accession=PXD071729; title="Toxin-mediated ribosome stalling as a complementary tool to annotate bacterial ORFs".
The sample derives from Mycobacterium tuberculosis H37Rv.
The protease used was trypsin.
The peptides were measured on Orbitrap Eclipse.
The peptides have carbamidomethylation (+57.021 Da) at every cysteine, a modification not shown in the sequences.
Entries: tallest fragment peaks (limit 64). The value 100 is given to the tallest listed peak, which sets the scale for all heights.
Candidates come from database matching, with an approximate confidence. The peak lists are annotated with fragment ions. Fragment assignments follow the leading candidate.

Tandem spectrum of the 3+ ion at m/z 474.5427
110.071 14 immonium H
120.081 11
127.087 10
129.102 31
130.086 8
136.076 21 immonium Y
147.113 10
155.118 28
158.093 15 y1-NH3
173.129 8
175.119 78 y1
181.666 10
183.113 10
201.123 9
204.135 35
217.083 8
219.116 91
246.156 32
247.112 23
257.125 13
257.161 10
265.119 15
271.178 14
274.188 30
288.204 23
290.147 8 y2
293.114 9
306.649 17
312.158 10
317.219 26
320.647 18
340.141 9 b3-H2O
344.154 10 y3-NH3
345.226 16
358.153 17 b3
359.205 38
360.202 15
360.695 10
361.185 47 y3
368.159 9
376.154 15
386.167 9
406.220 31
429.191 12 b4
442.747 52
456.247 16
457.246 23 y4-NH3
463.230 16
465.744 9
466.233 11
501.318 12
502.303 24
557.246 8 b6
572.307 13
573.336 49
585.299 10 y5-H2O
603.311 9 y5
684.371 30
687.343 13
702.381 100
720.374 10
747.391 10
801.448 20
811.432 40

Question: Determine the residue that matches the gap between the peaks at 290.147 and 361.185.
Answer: Spacing 71.038 -> alanine (A), residue mass 71.037.

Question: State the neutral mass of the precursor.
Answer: First m/z − 1.00728, then × 3: 1420.606 Da.

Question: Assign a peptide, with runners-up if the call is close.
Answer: GYHAAGM[Oxidation]DEIADR (0.99)
Further peaks fit a co-eluting peptide: M[Oxidation]VEAGQLGK (2+), giving y1 147.11, y2 204.14, b2 247.11, y3 317.22, b3 376.15, y5 502.30, y6 573.34, y7 702.38, y8 801.45